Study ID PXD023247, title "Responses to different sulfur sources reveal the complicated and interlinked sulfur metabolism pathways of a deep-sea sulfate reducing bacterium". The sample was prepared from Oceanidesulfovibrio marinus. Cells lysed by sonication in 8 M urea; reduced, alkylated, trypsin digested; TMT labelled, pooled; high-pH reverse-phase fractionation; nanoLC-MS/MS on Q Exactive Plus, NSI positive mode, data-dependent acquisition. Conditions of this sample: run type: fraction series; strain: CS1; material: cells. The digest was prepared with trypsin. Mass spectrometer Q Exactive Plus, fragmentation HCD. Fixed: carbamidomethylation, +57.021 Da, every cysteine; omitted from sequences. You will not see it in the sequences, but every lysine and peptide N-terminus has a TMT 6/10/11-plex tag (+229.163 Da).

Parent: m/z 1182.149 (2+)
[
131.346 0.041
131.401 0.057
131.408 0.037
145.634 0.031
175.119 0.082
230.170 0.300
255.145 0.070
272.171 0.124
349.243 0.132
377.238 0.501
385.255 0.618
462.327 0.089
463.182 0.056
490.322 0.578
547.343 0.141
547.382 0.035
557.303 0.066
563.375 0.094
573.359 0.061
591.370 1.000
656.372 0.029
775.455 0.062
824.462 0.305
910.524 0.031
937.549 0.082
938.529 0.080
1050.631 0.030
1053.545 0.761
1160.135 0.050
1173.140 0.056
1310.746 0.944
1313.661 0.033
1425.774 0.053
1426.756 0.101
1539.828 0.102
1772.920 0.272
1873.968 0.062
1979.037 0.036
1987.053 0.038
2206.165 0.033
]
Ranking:
- FLTPSYDPYLLPAVGDLPR (secure)
Mods: only the fixed ones; Formula: C110[13C]4H172N23[15N]O30; Explained intensity: 93%; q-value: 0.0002; Neutral mass: 2362.283 Da
Peak labels: 175.119 (y1); 230.170 (intact tag); 255.145 (y2-17); 272.171 (y2); 349.243 (a1); 377.238 (b1); 385.255 (y3); 462.327 (a2); 463.182 (internal-PSYD); 490.322 (b2); 557.303 (y5); 563.375 (a3); 573.359 (b3-18); 591.370 (b3); 656.372 (y6); 775.455 (b5); 824.462 (y8); 937.549 (y9); 1050.631 (y10); 1053.545 (b7); 1173.140 (parent-18^2); 1310.746 (y12); 1313.661 (b9); 1425.774 (y13); 1426.756 (b10); 1539.828 (b11); 1772.920 (y16); 1873.968 (y17); 1979.037 (b16); 1987.053 (y18)